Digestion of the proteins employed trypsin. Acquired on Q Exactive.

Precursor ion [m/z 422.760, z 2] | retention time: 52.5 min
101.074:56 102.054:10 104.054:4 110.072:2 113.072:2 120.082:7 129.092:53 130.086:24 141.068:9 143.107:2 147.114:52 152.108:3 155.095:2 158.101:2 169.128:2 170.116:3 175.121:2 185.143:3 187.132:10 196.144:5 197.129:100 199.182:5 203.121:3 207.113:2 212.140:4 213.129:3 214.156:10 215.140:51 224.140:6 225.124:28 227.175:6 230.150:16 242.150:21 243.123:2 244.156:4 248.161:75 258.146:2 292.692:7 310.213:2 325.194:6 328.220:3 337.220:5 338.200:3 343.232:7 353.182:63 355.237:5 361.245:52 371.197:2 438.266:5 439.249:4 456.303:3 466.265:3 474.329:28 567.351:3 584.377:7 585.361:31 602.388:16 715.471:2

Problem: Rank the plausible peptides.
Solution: ELQILTK (prob. 0.99)

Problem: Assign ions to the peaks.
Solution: {"a1": 102.05, "y1-NH3": 130.09, "y1": 147.11, "int. IL-CO": 199.18, "int. LQ-CO": 214.16, "a2": 215.14, "b2-H2O": 225.12, "int. IL": 227.18, "y2-H2O": 230.15, "int. LQ": 242.15, "y2": 248.16, "y5-H2O++": 292.69, "y3-H2O": 343.23, "b3-H2O": 353.18, "int. LQI": 355.24, "y3": 361.25, "b3": 371.20, "b4-H2O": 466.27, "y4": 474.33, "y5-H2O": 584.38, "y5-NH3": 585.36, "y5": 602.39, "y6": 715.47}

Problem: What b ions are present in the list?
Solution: b3.

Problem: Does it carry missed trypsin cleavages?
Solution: No.

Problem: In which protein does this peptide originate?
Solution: alpha-glucan, water dikinase (GWD, I0DFJ7), residues 1204 to 1210 (not unique: other genes encoding it, 2).